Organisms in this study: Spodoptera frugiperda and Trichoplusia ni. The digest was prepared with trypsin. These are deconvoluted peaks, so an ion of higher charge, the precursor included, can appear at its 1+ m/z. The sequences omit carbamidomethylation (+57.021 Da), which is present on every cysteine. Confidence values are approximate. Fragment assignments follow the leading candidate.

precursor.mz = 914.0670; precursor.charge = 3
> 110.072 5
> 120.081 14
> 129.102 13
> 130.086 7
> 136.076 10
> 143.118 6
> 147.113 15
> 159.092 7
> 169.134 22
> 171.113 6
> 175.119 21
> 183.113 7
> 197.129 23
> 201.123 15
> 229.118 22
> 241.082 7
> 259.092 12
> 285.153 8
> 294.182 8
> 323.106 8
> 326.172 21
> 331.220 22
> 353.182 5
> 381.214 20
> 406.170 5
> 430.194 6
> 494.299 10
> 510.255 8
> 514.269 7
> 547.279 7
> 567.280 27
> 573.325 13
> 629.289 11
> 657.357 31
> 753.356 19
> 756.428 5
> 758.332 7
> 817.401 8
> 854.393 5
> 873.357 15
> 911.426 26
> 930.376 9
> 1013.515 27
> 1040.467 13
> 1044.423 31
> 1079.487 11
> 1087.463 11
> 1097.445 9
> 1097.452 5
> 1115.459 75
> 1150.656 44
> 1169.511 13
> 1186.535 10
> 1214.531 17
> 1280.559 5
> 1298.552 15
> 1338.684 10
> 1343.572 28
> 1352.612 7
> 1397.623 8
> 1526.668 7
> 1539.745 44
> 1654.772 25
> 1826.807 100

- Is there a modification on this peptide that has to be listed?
  Modifications to report: none.

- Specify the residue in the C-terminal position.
  Lysine (K)

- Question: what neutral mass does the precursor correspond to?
  The calculation (m/z − 1.00728) × 3 returns 2739.179 Da.

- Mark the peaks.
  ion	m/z
y1 +K	147.113
y2 +F	294.182
y3 +S	381.214
y4 +E	510.255
y5 +G	567.280
y6 +W	753.356
y8 +GT	911.426
y9 +E	1040.467
y10 +E	1169.511
y11 +E	1298.552
y12 +V	1397.623
y13 +E	1526.668
b5	629.289
b6 +E	758.332
b7 +D	873.357
b8 +G	930.376
b9 +N	1044.423
b10 +A	1115.459
b11 +V	1214.531
b12 +E	1343.572
b19^2	1087.463
y1-H2O	129.102
y1-NH3	130.086
b10-H2O	1097.452
a11	1186.535
internal-AV-CO	143.118
internal-AV	171.113
internal-ID-CO	201.123
internal-ID	229.118
internal-EE-H2O	241.082
internal-EE	259.092
internal-NAV	285.153
immonium F	120.081
immonium W	159.092

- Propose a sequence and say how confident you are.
  ERIDDEDGNAVEVEEEGTWGESFK, almost certain

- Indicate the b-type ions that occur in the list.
  b5, b6, b7, b8, b9, b10, b11, b12 and b19.

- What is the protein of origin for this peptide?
  Glucosidase II subunit alpha (L8B8V1, Spodoptera frugiperda), residues 180 to 203; it is shared, with other genes numbering 1.

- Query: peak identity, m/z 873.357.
  m/z 873.357: b7, the first 7 residues (ERIDDED), charge 1+.